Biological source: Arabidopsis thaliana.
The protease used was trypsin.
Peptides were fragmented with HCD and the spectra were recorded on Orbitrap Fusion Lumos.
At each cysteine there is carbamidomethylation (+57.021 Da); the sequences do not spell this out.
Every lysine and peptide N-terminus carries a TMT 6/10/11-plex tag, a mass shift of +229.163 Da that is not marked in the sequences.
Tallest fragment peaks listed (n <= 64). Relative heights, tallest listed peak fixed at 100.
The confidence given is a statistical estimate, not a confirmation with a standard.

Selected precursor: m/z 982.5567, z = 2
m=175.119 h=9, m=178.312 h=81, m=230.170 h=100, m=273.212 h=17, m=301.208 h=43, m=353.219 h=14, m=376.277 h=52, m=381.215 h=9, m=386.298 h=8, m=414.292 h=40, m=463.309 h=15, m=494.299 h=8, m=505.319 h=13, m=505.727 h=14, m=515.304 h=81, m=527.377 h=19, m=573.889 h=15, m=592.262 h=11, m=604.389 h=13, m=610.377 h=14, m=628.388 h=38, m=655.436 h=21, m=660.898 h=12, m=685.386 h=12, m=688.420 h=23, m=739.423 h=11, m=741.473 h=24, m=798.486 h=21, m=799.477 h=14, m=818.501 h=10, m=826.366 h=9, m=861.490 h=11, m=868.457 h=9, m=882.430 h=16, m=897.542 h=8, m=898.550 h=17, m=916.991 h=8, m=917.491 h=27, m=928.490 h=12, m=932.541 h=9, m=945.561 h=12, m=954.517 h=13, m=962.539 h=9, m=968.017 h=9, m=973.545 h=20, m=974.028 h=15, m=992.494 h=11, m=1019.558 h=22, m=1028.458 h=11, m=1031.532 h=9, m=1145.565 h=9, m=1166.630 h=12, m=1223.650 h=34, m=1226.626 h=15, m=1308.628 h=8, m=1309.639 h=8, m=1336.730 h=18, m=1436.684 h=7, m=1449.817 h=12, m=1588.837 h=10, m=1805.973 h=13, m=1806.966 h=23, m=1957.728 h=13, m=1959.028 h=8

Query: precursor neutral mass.
M = (m/z − 1.00728) × 2 = 1963.099 Da.

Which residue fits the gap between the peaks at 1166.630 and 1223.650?
Measured gap 57.020 versus residue mass 57.021: a match to glycine (G).

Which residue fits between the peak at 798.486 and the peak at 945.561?
The residue mass of phenylalanine (F) is 147.068, which matches the gap of 147.075.

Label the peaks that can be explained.
376.277 = y1 +K, 505.319 = y2 +E, 604.389 = y3 +V, 861.490 = y6 +GAE, 962.539 = y7 +T, 1019.558 = y8 +G, 1166.630 = y9 +F, 1223.650 = y10 +G, 1336.730 = y11 +I, 1449.817 = y12 +I, 301.208 = b1 +A, 515.304 = b3 +VD, 628.388 = b4 +I, 741.473 = b5 +I, 798.486 = b6 +G, 945.561 = b7 +F, 1588.837 = b14, 610.377 = b4-H2O, 273.212 = a1, 230.170 = intact tag

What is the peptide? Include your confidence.
AVDIIGFGTGAEVEK
Reliability: 0.99

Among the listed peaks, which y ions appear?
y1, y2, y3, y6, y7, y8, y9, y10, y11 and y12.

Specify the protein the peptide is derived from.
Leucine aminopeptidase 1 (LAP1, P30184), residues 176 to 190 (other genes whose proteins hold it: 2).

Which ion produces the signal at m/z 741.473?
m/z 741.473 is due to b5, that is, the first 5 residues (AVDII), charge 1+.

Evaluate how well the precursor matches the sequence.
The calculated m/z comes out at 982.5589, for an error of -2.2 ppm.